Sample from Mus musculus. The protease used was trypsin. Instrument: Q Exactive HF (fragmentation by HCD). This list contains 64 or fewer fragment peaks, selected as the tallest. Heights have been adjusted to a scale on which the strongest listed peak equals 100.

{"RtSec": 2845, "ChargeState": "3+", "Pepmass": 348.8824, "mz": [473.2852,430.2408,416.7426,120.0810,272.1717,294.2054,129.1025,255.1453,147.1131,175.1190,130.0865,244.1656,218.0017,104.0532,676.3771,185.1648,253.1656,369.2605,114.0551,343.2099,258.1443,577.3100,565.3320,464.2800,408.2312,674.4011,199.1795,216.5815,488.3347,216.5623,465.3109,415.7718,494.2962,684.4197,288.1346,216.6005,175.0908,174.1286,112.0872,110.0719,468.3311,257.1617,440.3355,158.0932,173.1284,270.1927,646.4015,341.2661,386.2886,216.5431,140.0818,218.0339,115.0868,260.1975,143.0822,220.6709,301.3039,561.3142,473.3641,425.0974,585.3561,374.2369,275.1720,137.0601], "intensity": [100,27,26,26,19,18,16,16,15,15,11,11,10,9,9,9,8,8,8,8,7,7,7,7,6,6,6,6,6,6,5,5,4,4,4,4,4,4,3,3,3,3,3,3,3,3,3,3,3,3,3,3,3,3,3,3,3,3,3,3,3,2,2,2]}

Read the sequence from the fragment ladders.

Precursor at m/z 348.8824 and 3+, hence neutral mass 1043.625 Da.

y ladder (C-terminus first), start = water + proton (19.018):
y1 175.1190: +156.1012 = R
y2 272.1717: +97.0527 = P
y3 343.2099: +71.0382 = A
y4 430.2408: +87.0309 = S
y5 577.3100: +147.0692 = F
y6 676.3771: +99.0671 = V
From the last y ion to the whole peptide (MH+): 368.26 = unidentified residues

b series, reading in from the N-terminus, initial value a proton (1.007):
b(n) 369.2605: +368.2532 = unidentified residues
b(n) 468.3311: +99.0706 = V

Result: <gap 368.2532>VFSAPR, incomplete where a mass is shown.

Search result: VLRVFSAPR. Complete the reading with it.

368.2532 Da is VLR, whose residues add up to 368.254.
Calculated mass 1043.624 Da; observed 1043.625 Da.

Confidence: confident
Labelled peaks: {"R-NH3 immonium": 112.09, "F immonium": 120.08, "y1-NH3": 158.09, "y1": 175.12, "a2": 185.16, "y2-NH3": 255.15, "internal LR": 270.19, "y2": 272.17, "a3": 341.27, "y3": 343.21, "b3": 369.26, "y7-NH3²⁺": 408.23, "y7²⁺": 416.74, "y4": 430.24, "a4": 440.34, "y8-H2O²⁺": 464.28, "b4": 468.33, "y8²⁺": 473.29, "y5": 577.31, "y6": 676.38, "b6-H2O": 684.42}